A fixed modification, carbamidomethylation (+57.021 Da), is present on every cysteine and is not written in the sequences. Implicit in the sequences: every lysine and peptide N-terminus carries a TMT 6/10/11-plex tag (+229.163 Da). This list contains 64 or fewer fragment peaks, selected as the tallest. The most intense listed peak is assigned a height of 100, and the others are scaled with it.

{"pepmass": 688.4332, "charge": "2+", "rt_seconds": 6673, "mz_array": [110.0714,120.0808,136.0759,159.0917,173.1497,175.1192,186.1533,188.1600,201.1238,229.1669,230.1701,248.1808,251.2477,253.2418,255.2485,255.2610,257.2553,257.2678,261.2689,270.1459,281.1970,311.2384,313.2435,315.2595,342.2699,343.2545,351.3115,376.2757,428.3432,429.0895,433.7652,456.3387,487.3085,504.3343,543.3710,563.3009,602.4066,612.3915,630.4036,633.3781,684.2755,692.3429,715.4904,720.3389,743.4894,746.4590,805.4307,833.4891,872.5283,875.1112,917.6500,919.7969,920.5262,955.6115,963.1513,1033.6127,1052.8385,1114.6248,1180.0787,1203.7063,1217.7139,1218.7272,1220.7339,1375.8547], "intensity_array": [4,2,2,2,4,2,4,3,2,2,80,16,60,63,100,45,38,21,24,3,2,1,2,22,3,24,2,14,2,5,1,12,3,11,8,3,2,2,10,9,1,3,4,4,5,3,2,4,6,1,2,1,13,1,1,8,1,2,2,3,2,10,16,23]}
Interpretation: IISSLEQK (99%)
Elemental formula: C56[13C]8H112N12[15N]2O18
Monoisotopic mass: 1374.8488 Da
Error: +2.2 ppm
Backbone bonds with an ion: 7 of 7
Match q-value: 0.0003
Annotated peaks: 230.1701 [whole tag]; 343.2545 [b1]; 1375.8547 [precursor]; 315.2595 [a1]; 376.2757 [y1]; 920.5262 [y6]; 456.3387 [b2]; 504.3343 [y2]; 630.4036 [b4]; 633.3781 [y3]; 1033.6127 [y7]; 543.3710 [b3]; 872.5283 [b6]; 743.4894 [b5]; 833.4891 [y5]; 715.4904 [a5]; 487.3085 [y2-NH3]; 746.4590 [y4]; 428.3432 [a2]; 612.3915 [b4-H2O]; 602.4066 [a4]

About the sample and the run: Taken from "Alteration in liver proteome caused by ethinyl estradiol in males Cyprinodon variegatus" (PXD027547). The sample was prepared from Cyprinodon variegatus. Conditions of this sample: run type: fraction series; material: liver; sex: male; TMT mix: 5 ethinyl estradiol 100 ng/L pools and 5 solvent control (DMSO) pools; time: 7 days exposure. The digest was prepared with trypsin. Acquisition instrument: LTQ Orbitrap Elite.